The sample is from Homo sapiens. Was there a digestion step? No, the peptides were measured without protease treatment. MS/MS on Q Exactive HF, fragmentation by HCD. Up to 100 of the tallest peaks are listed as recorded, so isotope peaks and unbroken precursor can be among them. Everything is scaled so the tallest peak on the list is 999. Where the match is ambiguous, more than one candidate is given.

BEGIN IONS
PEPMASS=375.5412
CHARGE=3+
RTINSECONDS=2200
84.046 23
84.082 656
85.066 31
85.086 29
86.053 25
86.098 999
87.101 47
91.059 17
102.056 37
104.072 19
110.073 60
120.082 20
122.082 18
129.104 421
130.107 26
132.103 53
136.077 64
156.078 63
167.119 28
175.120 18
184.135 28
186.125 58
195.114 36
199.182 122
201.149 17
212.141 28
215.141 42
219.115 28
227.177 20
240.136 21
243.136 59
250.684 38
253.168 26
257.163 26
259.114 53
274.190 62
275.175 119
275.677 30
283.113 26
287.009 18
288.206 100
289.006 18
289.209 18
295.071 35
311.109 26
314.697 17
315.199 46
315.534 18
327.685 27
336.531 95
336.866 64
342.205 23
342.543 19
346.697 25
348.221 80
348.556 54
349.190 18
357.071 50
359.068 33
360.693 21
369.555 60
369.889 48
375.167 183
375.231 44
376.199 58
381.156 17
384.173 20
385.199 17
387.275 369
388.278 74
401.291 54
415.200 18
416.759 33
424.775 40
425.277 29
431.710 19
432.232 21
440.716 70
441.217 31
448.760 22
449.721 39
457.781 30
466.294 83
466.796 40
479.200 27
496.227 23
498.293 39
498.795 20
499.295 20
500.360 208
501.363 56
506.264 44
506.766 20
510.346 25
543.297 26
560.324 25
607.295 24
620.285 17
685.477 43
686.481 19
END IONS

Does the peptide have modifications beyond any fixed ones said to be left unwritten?
No reportable modification.

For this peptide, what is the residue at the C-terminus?
L/I, that is, leucine or isoleucine.

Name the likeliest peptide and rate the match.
{"LIEDHQKEL": 0.95}

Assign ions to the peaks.
132.103: y1+, 327.685: y5++, 385.199: y6++, 449.721: y7++, 506.264: y8++, 227.177: b2+, 243.136: y2-H2O+, 499.295: y4-H2O+, 440.716: y7-H2O++, 199.182: a2+, 381.156: internal-DHQ, 84.046: E-H2O immonium, 84.082: K-NH3 immonium, 86.098: L/I immonium, 102.056: E immonium, 110.073: H immonium, 85.086: K-NH3 immonium 13C, 87.101: L/I immonium 13C, 441.217: y7-H2O++ 13C, 506.766: y8++ 13C
Further peaks fit a co-eluting peptide: KM[+15.9949]YGKIIRV, charge 3, m/z 375.23; its peaks: 274.190: y2+, 387.275: y3+, 496.227: b4+, 500.360: y4+, 685.477: y6+